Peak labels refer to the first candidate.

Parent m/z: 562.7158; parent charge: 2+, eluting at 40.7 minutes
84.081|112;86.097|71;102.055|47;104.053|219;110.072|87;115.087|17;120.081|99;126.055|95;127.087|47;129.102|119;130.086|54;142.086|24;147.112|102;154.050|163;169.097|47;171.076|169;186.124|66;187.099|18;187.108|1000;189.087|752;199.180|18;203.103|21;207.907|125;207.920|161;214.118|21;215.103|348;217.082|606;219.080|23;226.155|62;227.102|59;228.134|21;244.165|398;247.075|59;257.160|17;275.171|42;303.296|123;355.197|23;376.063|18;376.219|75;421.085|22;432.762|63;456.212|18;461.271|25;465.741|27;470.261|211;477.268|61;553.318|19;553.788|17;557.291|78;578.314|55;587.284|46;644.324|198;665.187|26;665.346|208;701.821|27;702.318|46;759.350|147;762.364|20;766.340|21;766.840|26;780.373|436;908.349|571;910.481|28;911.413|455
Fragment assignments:
* 147.112 = y1 +K
* 244.165 = y2 +P
* 470.261 = y4 +PE
* 557.291 = y5 +S
* 644.324 = y6 +S
* 759.350 = y7 +D
* 908.349 = y8 +C(mmts)
* 217.082 = b2 +SE
* 129.102 = y1-18
* 130.086 = y1-17
* 226.155 = y2-18
* 355.197 = y3-18
* 189.087 = a2
* 84.081 = imm. K-17
* 102.055 = imm. E
Candidates:
1) SEC(mmts)DSSPEPK, 99%
Molecular formula: C43H69N11O20S2; Monoisotopic mass: 1123.4162 Da; Error: +0.8 ppm; Intensity explained: 42%; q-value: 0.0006; Protein's organism: Mus musculus; Precursor neutral mass: 1123.417 Da; Order taken from the database: S1-E2, P7-E8

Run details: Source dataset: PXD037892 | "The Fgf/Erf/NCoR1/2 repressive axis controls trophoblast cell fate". The sample is from Mus musculus. Sample conditions: strain: TSGFP trophoblast stem cell line; material: trophoblast stem cells; genotype: Tbl1x-3xFlag overexpression; treatment: PD0325901; dose: 3 µM; extract: anti-FLAG co-immunoprecipitation of nuclear extract, on-bead digest; method: Q Exactive HF. The proteins underwent trypsin digestion. The peptide ions were fragmented by HCD.